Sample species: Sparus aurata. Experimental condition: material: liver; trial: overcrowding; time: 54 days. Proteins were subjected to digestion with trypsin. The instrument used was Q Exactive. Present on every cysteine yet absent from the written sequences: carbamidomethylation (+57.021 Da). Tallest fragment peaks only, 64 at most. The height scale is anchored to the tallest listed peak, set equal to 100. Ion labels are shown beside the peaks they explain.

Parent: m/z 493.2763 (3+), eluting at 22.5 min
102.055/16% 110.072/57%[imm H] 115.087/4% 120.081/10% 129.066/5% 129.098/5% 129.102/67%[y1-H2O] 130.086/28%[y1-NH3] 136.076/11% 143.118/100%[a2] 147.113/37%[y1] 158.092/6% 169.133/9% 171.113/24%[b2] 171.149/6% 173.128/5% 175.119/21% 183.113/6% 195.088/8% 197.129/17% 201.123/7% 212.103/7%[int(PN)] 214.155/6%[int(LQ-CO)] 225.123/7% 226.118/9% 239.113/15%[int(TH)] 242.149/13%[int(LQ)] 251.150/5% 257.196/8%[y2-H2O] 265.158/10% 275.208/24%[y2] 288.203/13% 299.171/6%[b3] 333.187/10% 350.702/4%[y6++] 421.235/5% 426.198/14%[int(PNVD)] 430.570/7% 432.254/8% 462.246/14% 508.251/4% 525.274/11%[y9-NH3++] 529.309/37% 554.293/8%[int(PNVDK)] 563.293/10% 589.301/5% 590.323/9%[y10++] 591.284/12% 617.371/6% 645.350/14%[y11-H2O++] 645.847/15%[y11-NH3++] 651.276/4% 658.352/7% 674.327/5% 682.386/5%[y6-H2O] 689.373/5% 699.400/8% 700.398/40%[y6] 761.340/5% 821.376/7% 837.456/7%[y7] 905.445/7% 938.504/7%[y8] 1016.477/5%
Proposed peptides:
1. GLQLQTHPNVDKK: 0.99
Elemental formula: C64H108N20O20; Calculated mass: 1476.8049 Da; Cleavages seen: 7 of 12; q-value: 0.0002; Protein's organism: Sparus aurata